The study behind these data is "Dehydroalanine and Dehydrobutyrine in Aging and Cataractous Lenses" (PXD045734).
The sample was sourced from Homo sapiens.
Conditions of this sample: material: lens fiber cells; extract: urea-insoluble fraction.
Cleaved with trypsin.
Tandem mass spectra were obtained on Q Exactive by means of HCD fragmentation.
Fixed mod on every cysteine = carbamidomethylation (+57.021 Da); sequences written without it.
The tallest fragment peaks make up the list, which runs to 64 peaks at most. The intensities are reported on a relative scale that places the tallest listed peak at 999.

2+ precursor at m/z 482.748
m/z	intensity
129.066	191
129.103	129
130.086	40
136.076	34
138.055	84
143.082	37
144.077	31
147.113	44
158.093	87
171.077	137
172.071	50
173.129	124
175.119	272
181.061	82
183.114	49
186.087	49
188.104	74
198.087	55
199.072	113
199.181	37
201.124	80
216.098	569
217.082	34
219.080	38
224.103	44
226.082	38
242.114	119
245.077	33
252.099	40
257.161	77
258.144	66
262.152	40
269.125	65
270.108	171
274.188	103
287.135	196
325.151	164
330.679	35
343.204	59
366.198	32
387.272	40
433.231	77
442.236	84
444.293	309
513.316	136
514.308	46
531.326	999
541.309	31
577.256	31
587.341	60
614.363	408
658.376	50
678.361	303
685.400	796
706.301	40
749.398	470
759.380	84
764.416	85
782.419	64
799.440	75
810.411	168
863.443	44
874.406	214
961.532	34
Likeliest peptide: TNAM(+15.99)SGLVR
Confidence: 0.99
Share of listed intensity explained: 67%
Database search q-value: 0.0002
Protein match: Phakinin (BFSP2, Q13515)
Location: 44-52
Taxon: Homo sapiens
Precursor neutral mass: 963.481 Da
Residues the ladder does not order: none
What each peak is:
129.066	191	unassigned
129.103	129	unassigned
130.086	40	unassigned
136.076	34	unassigned
138.055	84	unassigned
143.082	37	unassigned
144.077	31	unassigned
147.113	44	unassigned
158.093	87	y1-NH3
171.077	137	unassigned
172.071	50	unassigned
173.129	124	unassigned
175.119	272	y1
181.061	82	unassigned
183.114	49	unassigned
186.087	49	internal NA
188.104	74	a2
198.087	55	b2-H2O
199.072	113	b2-NH3
199.181	37	unassigned
201.124	80	unassigned
216.098	569	b2
217.082	34	unassigned
219.080	38	internal AM(+15.99)
224.103	44	unassigned
226.082	38	unassigned
242.114	119	unassigned
245.077	33	unassigned
252.099	40	unassigned
257.161	77	y2-NH3
258.144	66	internal SGL
262.152	40	unassigned
269.125	65	b3-H2O
270.108	171	b3-NH3
274.188	103	y2
287.135	196	b3
325.151	164	unassigned
330.679	35	y6-H2O^2
343.204	59	unassigned
366.198	32	y7-H2O^2
387.272	40	y3
433.231	77	unassigned
442.236	84	unassigned
444.293	309	y4
513.316	136	y5-H2O
514.308	46	unassigned
531.326	999	y5
541.309	31	unassigned
577.256	31	unassigned
587.341	60	unassigned
614.363	408	y6-CH4SO
658.376	50	unassigned
678.361	303	y6
685.400	796	y7-CH4SO
706.301	40	unassigned
749.398	470	y7
759.380	84	unassigned
764.416	85	unassigned
782.419	64	unassigned
799.440	75	y8-CH4SO
810.411	168	unassigned
863.443	44	y8
874.406	214	unassigned
961.532	34	unassigned